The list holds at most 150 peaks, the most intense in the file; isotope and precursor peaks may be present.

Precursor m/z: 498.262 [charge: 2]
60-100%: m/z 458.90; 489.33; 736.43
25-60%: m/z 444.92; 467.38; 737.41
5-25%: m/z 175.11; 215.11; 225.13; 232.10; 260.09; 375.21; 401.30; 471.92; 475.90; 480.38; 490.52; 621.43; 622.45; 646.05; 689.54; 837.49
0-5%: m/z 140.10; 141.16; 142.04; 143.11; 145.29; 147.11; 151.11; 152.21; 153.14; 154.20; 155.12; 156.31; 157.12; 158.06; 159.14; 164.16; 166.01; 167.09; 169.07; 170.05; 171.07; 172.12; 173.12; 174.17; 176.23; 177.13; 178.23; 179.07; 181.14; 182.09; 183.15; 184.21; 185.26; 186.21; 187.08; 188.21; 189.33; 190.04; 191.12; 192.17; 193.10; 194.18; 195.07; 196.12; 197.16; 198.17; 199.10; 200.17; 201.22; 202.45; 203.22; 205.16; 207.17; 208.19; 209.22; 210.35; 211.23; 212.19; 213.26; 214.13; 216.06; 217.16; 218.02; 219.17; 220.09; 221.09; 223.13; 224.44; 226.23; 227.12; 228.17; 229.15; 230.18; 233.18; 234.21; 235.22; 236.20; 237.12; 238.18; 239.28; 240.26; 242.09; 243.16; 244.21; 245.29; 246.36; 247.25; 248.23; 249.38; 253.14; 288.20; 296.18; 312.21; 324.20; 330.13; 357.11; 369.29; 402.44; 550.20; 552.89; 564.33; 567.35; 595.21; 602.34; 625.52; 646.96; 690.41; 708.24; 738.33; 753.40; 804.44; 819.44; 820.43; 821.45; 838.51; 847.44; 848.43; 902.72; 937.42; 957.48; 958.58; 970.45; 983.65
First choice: [+57.0215]-TTDGYLLR
ID confidence: 0.70
Alternatives: other, probability 0.30
Ion assignments: y1 at 175.11, a2 at 232.10, b2-18 at 242.09, b2 at 260.09, y2 at 288.20, b3-18 at 357.11, b3 at 375.21, y3 at 401.30, y3 isotope at 402.44, precursor-18^2 at 489.33, y4 at 564.33, b5 at 595.21, y5 at 621.43, y5 isotope at 622.45, b6 at 708.24, y6 at 736.43, y6 isotope at 737.41, y7-18 at 819.44, y7-18 isotope at 820.43, y7 at 837.49, y7 isotope at 838.51

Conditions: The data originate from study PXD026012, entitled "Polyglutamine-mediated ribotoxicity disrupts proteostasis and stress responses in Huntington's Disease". Species listed for the study: Homo sapiens and Mus musculus. Recorded for this sample: method: CID, ion trap MS/MS peak list (MaxQuant). The protease here was trypsin. Low-resolution MS/MS; allow 0.5 m/z on fragment masses.